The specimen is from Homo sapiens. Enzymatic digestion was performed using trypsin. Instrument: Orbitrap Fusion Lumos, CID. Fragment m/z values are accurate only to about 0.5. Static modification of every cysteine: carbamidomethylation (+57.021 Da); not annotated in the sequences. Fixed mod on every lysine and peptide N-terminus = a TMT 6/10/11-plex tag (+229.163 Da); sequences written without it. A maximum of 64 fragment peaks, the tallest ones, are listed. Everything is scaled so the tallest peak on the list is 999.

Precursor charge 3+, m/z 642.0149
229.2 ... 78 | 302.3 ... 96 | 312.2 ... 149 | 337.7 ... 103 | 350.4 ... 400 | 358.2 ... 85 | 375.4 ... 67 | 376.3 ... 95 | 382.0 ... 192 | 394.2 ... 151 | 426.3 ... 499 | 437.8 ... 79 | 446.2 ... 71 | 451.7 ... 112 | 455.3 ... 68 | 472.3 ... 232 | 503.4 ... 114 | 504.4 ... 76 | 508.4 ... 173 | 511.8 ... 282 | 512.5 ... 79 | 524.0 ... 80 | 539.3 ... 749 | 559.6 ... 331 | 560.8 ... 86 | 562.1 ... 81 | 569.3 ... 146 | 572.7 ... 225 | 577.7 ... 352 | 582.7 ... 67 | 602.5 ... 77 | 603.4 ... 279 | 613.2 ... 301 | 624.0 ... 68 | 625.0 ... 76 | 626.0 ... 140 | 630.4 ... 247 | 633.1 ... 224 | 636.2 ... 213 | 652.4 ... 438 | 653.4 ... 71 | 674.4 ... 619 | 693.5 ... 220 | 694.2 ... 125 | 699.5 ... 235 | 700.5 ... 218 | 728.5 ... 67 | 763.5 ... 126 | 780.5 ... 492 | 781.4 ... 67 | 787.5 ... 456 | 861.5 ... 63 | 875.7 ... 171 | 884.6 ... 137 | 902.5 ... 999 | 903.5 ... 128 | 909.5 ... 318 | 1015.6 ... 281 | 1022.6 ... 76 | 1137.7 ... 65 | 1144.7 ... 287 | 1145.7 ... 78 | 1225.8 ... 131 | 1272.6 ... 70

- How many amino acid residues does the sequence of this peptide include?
  The peptide has 14 residues.

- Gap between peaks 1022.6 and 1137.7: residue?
  Gap: 115.1 | Match: aspartate (D) | Residue mass: 115.0

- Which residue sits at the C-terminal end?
  The residue is arginine (R).

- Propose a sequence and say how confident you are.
  NQMALDLEQLLNHR, probability 0.99

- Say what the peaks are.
  302.3 b3++, 312.2 y2+, 337.7 b4++, 394.2 b5++, 426.3 y3+, 446.2 y7-H2O++, 451.7 b6++, 472.3 b2+, 508.4 b7++, 511.8 y8++, 539.3 y4+, 569.3 y9++, 572.7 b8++, 603.4 b3+, 626.0 y10++, 636.2 parent-H2O+++, 652.4 y5+, 653.4 y5+ iso1, 674.4 b4+, 693.5 b10++, 763.5 y6-NH3+, 780.5 y6+, 781.4 y6+ iso1, 787.5 b5+, 875.7 b13++, 884.6 b6-H2O+, 902.5 b6+, 903.5 b6+ iso1, 909.5 y7+, 1015.6 b7+, 1022.6 y8+, 1137.7 y9+, 1144.7 b8+, 1145.7 b8+ iso1, 1272.6 b9+